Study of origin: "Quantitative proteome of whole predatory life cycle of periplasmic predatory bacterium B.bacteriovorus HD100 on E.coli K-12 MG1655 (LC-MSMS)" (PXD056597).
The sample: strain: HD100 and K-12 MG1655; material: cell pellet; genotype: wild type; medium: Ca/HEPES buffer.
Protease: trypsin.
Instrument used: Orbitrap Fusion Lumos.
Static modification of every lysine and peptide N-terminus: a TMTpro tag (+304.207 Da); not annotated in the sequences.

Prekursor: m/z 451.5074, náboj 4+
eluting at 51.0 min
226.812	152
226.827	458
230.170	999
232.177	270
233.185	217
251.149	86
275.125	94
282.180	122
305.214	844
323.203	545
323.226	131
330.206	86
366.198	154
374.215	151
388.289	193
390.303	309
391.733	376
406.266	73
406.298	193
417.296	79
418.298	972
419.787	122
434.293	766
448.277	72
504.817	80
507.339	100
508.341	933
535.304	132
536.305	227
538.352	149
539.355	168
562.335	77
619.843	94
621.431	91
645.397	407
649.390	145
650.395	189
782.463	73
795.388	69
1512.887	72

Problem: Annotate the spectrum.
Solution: 251.149 internal IH, 275.125 internal HH, 305.214 cleaved tag, 323.203 y3++, 390.303 a1, 391.733 y4++, 418.298 b1, 434.293 y1-NH3, 448.277 y5++, 504.817 y6++, 508.341 y2, 562.335 y7++, 619.843 y8++, 645.397 y3, 782.463 y4, 795.388 b4

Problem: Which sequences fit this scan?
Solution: IM[Oxidation]DDLIHHGK
ID confidence: 99%

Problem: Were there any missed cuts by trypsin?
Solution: There are none.

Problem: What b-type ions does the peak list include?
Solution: b1 and b4.

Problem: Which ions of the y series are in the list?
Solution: y2, y3, y4, y5, y6, y7 and y8.

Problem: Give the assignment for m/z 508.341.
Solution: At m/z 508.341: y2, corresponding to the last 2 residues (GK), charge 1+.